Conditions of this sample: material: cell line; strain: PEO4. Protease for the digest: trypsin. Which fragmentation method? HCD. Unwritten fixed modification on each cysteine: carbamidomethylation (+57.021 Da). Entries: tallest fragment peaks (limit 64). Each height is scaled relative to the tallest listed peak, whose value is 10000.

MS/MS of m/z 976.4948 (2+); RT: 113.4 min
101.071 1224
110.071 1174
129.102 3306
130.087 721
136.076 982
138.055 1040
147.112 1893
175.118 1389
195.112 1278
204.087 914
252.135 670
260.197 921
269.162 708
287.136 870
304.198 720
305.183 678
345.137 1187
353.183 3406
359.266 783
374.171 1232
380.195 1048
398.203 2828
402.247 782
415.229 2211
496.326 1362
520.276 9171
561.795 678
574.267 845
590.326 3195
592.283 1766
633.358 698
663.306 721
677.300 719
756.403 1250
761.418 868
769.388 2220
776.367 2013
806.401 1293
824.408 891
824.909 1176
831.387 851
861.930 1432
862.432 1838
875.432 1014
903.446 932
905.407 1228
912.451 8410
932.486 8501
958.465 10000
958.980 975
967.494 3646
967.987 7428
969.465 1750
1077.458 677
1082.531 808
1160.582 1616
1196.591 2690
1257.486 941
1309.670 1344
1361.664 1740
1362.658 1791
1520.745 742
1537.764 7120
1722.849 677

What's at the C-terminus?
K, that is, lysine.

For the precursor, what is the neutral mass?
In daltons, 1950.975, from (m/z − 1.00728) × 2.

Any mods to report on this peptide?
No, there is none to report.

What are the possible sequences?
  KTGQPMINLYTDRETGK: near certain

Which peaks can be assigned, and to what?
y16++ at 912.45; p-NH3++ at 967.99; y13 at 1537.76; p-H2O++ at 967.49; y1-H2O at 129.10; y5 at 590.33; b4-NH3 at 398.20; y10 at 1196.59; y13++ at 769.39; b4 at 415.23; y1 at 147.11; y15++ isotope at 862.43; b12 at 1362.66; y8 at 969.47; y15++ at 861.93; y11 at 1309.67; y7 at 806.40; b7 at 756.40; Q immonium at 101.07; y14-NH3++ at 824.91; Y immonium at 136.08; b16++ at 903.45; b14++ at 824.41; TGQ internal at 287.14; y13-NH3 at 1520.75; y1-NH3 at 130.09; b3-H2O at 269.16; y3 at 305.18; y15 at 1722.85